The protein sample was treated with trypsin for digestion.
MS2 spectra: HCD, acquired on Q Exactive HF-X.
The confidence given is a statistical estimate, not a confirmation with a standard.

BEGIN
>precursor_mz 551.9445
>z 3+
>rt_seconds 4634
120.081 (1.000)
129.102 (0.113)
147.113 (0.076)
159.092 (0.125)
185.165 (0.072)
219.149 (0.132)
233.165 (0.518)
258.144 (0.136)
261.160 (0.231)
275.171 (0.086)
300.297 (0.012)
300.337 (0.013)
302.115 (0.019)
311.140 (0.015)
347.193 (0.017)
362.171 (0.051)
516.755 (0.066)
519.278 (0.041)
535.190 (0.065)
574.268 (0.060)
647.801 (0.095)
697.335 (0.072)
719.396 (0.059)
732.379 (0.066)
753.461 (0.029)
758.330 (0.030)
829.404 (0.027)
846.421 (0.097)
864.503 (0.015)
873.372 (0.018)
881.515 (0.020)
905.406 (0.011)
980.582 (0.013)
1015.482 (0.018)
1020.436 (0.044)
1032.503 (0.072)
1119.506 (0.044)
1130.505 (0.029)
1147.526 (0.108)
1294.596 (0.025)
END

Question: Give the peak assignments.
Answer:
ion	m/z
immonium F	120.081
a2	233.165
b2	261.160
y2-NH3	258.144
immonium W	159.092
y1-H2O	129.102
y8	1147.526
y6	846.421
y9(2+)	647.801
y2	275.171
y1	147.113
y7	1032.503
y10(2+)	697.335
y7(2+)	516.755
y5	732.379
y8(2+)	574.268
internal VFD	362.171
y8-NH3	1130.505
y9	1294.596
internal DW	302.115
y7-NH3	1015.482

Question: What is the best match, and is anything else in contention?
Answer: FLVFDWNWRDQK 99%

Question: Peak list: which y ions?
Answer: y1, y2, y5, y6, y7, y8, y9 and y10.

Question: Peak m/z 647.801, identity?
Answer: The ion y9(2+) gives the peak at m/z 647.801; it corresponds to the last 9 residues (FDWNWRDQK), charge 2+.

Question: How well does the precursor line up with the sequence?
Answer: The error is +1.0 ppm relative to the theoretical m/z of 551.9439.